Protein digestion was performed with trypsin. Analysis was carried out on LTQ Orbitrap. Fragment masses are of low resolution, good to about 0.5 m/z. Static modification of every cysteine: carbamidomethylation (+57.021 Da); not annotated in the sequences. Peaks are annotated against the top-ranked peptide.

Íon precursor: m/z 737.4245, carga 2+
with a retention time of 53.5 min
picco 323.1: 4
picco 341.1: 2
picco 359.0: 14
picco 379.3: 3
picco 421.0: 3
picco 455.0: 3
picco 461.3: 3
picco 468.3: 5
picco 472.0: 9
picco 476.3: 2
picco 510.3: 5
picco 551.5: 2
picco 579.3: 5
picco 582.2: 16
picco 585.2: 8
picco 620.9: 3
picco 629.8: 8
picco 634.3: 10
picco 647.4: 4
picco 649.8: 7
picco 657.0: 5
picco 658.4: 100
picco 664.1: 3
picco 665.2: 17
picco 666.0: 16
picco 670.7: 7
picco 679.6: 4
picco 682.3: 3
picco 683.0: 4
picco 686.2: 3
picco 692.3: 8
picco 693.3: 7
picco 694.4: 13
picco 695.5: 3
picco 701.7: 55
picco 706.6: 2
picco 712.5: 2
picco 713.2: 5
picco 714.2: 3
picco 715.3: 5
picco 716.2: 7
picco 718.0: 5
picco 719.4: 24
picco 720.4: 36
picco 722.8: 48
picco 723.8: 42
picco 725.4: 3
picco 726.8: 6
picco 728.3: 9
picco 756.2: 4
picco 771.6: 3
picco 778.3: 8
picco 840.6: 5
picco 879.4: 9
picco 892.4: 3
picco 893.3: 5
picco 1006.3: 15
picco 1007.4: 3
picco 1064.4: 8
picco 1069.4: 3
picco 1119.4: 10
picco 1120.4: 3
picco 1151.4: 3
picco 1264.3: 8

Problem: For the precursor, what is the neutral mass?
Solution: First m/z − 1.00728, then × 2: 1472.834 Da.

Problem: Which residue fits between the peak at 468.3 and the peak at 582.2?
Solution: Here the gap is 113.9, a match for asparagine (N) with its residue mass of 114.0.

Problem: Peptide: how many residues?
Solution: Peptide length = 15 residues.

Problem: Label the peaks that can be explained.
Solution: {"323.1": "y3", "634.3": "y6", "778.3": "y8", "892.4": "y9", "1006.3": "y10", "1119.4": "y11", "658.4": "y13 2+", "468.3": "b5", "582.2": "b6", "1151.4": "b12", "728.3": "p-H2O 2+", "1007.4": "y10 isotope", "1120.4": "y11 isotope"}

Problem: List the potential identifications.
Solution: SAPVINNGSPTILGK[Label:13C(6)]
Probability: 99%

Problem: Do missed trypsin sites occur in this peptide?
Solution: No missed sites.